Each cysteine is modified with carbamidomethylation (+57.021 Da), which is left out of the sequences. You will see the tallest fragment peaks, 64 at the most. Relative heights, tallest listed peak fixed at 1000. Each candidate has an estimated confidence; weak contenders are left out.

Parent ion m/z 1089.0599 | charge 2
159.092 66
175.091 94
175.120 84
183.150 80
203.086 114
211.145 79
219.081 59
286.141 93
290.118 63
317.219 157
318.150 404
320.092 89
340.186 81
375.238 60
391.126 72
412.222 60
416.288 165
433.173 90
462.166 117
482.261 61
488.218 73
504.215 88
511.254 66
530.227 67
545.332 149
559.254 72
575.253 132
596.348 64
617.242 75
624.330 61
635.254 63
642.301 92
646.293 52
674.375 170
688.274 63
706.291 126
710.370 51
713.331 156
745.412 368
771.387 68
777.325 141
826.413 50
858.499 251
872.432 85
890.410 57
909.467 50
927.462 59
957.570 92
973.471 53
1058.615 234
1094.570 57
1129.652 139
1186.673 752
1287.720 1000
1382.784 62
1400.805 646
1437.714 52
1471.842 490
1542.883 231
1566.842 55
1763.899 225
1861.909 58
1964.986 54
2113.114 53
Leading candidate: AMLGDM[Oxidation]AALTGATVIAEEVGLK
Assignment confidence: 0.60
Close rivals: AM[Oxidation]LGDMAALTGATVIAEEVGLK, 0.35
Positional isomers that this scan does not fully resolve.
Protein match: Chaperonin GroEL (groL2, A0ABY3Z609)
Location: 287-308
Peak identities (best match): 1287.720 -> y13; 1186.673 -> y12; 1400.805 -> y14; 1471.842 -> y15; 745.412 -> y7; 858.499 -> y8; 1058.615 -> y10; 1542.883 -> y16; 674.375 -> y6; 416.288 -> y4; 317.219 -> y3; 713.331 -> b8-CH4SO; 545.332 -> y5; 777.325 -> b8; 1129.652 -> y11; 706.291 -> b7; 203.086 -> b2; 175.091 -> a2; 286.141 -> internal LGD; 957.570 -> y9; 320.092 -> internal GDM[Oxidation]; 617.242 -> b6-H2O; 488.218 -> b5; 635.254 -> b6; 290.118 -> internal M[Oxidation]AA; 1382.784 -> y14-H2O; 219.081 -> internal M[Oxidation]A; 927.462 -> b10-CH4SO; 890.410 -> b9; 826.413 -> b9-CH4SO

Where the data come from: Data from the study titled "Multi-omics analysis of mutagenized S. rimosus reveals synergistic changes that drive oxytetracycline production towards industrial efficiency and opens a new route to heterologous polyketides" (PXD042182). Taxonomy: Streptomyces rimosus subsp. rimosus. Cleavage enzyme: trypsin. MS/MS acquired on Q Exactive HF. Fragment peaks have been charge-reduced to 1+ wherever their charge could be determined.